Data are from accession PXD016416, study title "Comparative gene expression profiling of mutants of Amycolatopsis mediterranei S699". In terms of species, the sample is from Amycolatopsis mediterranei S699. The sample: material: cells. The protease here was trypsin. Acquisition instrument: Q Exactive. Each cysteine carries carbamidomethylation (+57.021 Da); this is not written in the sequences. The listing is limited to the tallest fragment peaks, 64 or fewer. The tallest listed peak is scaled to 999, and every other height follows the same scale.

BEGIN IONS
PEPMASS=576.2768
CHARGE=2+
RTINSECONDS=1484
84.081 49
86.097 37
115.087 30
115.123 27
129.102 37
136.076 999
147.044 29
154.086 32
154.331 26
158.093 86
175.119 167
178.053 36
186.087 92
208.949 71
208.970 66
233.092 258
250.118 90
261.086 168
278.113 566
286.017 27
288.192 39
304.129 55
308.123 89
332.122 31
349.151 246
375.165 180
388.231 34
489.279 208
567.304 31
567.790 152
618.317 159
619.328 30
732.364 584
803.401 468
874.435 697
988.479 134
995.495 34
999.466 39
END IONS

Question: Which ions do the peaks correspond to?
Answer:
136.076	immonium Y
158.093	y1-NH3
175.119	y1
186.087	int(NA)
250.118	a2
261.086	b2-NH3
278.113	b2
332.122	b3-NH3
349.151	b3
388.231	y3
489.279	y4
618.317	y5
732.364	y6
803.401	y7
874.435	y8
988.479	y9

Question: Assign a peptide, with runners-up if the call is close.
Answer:
  YNAANETNVR (very strong, 99%)

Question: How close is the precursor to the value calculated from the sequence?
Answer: Referenced to the computed m/z of 576.2756, the error is +2.0 ppm.

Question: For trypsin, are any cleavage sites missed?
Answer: None were missed.

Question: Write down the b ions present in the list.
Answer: b2 and b3.